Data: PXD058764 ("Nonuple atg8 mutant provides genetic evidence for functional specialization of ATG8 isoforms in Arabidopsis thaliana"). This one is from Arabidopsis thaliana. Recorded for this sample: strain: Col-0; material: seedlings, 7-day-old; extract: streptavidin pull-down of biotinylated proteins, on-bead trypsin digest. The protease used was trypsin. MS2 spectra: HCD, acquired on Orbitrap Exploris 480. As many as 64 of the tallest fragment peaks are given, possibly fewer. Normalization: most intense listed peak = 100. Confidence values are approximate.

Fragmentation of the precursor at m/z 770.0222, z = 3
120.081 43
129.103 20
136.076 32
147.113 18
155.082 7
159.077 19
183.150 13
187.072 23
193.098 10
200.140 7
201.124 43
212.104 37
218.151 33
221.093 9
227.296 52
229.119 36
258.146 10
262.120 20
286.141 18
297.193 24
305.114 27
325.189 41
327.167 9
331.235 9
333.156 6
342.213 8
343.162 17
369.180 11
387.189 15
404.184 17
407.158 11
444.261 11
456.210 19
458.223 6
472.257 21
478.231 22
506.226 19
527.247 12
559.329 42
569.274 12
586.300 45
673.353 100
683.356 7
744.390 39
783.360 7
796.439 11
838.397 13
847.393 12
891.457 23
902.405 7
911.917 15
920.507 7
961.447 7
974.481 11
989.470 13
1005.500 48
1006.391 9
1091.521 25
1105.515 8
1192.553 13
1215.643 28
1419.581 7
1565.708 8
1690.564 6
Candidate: VETGVEQ(+0.98)GDTVSMHYDPMIAK
Assignment confidence: speculative
Fragment assignments:
129.103	y(1)-18
136.076	Imm-Y
147.113	y(1)
200.140	y(2)-18
201.124	a(2)
218.151	y(2)
229.119	b(2)
258.146	int(TGV)
286.141	int(GVE)
331.235	y(3)
369.180	b(4)-18
387.189	b(4)
559.329	y(5)
783.360	b(8)-18
847.393	y(15)^2+
911.917	y(16)^2+
961.447	y(17)^2+
974.481	y(8)
1105.515	y(9)
1192.553	y(10)